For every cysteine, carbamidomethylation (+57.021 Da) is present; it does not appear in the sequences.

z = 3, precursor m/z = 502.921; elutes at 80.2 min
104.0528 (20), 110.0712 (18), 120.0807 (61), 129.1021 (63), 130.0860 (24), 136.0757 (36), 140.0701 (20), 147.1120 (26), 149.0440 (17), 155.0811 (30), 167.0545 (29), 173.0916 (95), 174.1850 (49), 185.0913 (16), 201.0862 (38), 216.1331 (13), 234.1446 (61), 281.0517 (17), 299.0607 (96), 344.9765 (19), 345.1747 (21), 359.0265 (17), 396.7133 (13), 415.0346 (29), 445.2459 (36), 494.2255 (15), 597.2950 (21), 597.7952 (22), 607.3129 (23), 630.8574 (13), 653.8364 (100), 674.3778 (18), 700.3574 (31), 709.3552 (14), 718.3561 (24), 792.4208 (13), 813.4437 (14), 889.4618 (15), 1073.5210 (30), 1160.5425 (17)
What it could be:
1. AELSRLDDLMESK [0.99]
Mods: none
Molecular formula: C62H107N17O24S
Calculated monoisotopic mass: 1505.7396 Da
Matched intensity: 47%
Bonds covered: 7 of 12
Protein: YugN-like family protein (BATR1942_05245, A0ABM5LWA6)
Location: 13-25
Species: Bacillus atrophaeus
Labelled peaks: 104.0528 -> imm(M), 129.1021 -> y1-H2O, 130.0860 -> y1-NH3, 147.1120 -> y1, 173.0916 -> a2, 201.0862 -> b2, 216.1331 -> y2-H2O, 234.1446 -> y2, 345.1747 -> y3-H2O, 494.2255 -> y4, 597.2950 -> y10 2+, 597.7952 -> y10 2+ 13C, 607.3129 -> y5, 653.8364 -> y11 2+, 709.3552 -> y12-H2O 2+, 718.3561 -> y12 2+

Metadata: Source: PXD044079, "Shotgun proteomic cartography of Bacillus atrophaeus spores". Taxonomy: Bacillus atrophaeus ATCC 9372. Sample conditions: strain: ATCC 9372; material: spores; extract: SDS-PAGE single band, trypsin digest. Peptides were produced with trypsin as the protease. The instrument was Q Exactive HF.